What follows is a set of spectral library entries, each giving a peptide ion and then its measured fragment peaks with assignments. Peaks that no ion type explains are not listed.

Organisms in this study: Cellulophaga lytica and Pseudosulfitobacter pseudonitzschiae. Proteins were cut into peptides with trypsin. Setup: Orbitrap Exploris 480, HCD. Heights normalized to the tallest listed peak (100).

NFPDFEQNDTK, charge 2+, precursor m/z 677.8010
120.081;100 (imm F),
129.102;31 (y1-H2O),
147.113;15 (y1),
234.124;62 (a2),
248.161;9 (y2),
262.119;9 (b2),
547.240;45 (y9^2),
881.399;19 (y7),
996.430;21 (y8),
1093.480;67 (y9)
Probability correct: 99%

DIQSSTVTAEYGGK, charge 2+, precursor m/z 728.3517
101.071;33 (imm Q),
129.102;100 (y1-H2O),
147.113;8 (y1),
201.123;82 (a2),
216.098;14 (internal QS),
229.118;25 (b2),
261.155;17 (y3),
357.176;27 (b3),
424.219;32 (y4),
444.210;11 (b4),
553.262;17 (y5),
605.292;42 (y12-H2O^2),
624.300;24 (y6),
662.325;20 (y13-NH3^2),
719.346;9 (precursor-H2O^2),
725.348;65 (y7),
824.416;31 (y8),
925.463;32 (y9),
1012.495;37 (y10),
1099.528;72 (y11),
1195.547;62 (b11),
1210.560;13 (y12-NH3),
1227.579;16 (y12)
Probability correct: 99%